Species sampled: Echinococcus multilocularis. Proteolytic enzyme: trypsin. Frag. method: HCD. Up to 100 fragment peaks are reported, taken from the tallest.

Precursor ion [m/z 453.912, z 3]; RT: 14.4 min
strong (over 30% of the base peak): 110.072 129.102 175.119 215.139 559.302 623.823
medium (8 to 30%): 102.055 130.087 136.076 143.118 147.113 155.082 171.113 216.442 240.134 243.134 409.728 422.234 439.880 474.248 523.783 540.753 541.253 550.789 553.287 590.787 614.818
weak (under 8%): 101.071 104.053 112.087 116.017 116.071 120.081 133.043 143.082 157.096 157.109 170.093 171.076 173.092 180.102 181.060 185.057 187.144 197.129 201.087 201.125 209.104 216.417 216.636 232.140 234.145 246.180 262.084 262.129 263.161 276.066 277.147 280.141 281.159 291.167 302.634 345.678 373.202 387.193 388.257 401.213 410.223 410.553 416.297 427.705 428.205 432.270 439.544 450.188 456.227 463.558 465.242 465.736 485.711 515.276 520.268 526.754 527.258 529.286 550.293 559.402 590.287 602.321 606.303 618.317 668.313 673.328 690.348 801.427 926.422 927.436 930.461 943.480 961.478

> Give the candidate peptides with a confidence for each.
LEAVEKEETRR, probability 99%

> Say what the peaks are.
175.12 y1, 432.27 y3, 216.64 y3^2, 281.16 y4^2, 690.35 y5, 345.68 y5^2, 409.73 y6^2, 474.25 y7^2, 523.78 y8^2, 559.30 y9^2, 373.20 y9^3, 623.82 y10^2, 243.13 b2, 157.11 y1-H2O, 673.33 y5-NH3, 801.43 y6-NH3, 401.21 y6-NH3^2, 930.46 y7-NH3, 465.24 y7-H2O^2, 465.74 y7-NH3^2, 550.29 y9-H2O^2, 550.79 y9-NH3^2, 614.82 y10-H2O^2, 215.14 a2, 143.12 int AV-CO, 171.11 int AV, 173.09 int EA-CO, 201.09 int EA, 102.06 imm(E), 112.09 imm(R-NH3)